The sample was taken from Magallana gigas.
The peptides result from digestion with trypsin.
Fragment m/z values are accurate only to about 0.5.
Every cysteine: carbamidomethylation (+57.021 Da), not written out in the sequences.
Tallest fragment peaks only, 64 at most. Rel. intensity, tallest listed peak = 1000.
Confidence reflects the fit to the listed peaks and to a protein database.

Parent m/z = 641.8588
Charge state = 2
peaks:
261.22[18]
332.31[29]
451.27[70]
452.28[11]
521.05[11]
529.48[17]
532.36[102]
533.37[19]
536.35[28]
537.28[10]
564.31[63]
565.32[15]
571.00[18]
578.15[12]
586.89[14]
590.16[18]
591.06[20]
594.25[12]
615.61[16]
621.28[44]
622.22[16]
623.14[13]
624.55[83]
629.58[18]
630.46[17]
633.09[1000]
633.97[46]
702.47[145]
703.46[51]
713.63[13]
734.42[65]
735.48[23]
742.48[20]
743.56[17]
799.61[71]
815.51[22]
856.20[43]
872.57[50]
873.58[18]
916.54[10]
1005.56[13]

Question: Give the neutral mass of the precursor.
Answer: A neutral mass of 1281.703 Da follows from (m/z − 1.00728) × 2.

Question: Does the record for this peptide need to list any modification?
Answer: No, there is none to report.

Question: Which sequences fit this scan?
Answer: QPGQGLGISIAGGK (99%)

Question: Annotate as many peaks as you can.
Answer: 261.22 -> y(3), 332.31 -> y(4), 451.27 -> b(5)-NH3, 452.28 -> b(5)-NH3 iso1, 532.36 -> y(6), 533.37 -> y(6) iso1, 564.31 -> b(6)-NH3, 565.32 -> b(6)-NH3 iso1, 621.28 -> b(7)-NH3, 622.22 -> b(7)-NH3 iso1, 633.09 -> p-H2O^2, 702.47 -> y(8), 703.46 -> y(8) iso1, 734.42 -> b(8)-NH3, 735.48 -> b(8)-NH3 iso1, 815.51 -> y(9), 872.57 -> y(10), 873.58 -> y(10) iso1

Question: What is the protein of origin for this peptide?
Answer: Protein lap4 (CGI_10025025, K1QIL3), residues 772 to 785.

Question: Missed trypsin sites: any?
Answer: None.